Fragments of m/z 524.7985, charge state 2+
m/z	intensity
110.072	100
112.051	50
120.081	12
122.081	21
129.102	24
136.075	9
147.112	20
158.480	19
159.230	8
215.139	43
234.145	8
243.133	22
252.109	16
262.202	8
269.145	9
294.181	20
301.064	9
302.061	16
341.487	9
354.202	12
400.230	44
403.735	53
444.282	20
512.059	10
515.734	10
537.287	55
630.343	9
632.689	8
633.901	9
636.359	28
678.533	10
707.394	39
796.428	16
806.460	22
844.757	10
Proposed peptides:
* EIVAVHPQR: firm, 99%
Formula: C46H77N15O13 | Monoisotopic mass: 1047.5825 Da | Precursor error: -0.1 ppm | Intensity explained: 55% | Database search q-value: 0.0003 | Protein match: Bifunctional protein GlmU (glmU, P0ACC8) | Location: 211-219 | Neutral mass: 1047.582 Da | Stretches of unproven order: E1-I2, P7-R9
Peak labels:
  110.072 H immonium
  537.287 y4
  403.735 y7^2+
  400.230 y3
  215.139 a2
  707.394 y6
  636.359 y5
  243.133 b2
  806.460 y7
  354.202 y6^2+
  269.145 y4^2+

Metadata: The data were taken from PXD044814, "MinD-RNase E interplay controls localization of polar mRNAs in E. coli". Species of origin: Escherichia coli. Recorded for this sample: strain: chi1488 (minicell-producing); material: minicells (cell poles); extract: anti-GFP pull-down of MS2-GFP-bound RNA, on-bead tryptic digest. Proteins were digested with trypsin. Instrument: Q Exactive Plus. Fragment m/z values are singly charged equivalents where a charge could be assigned, and as recorded otherwise.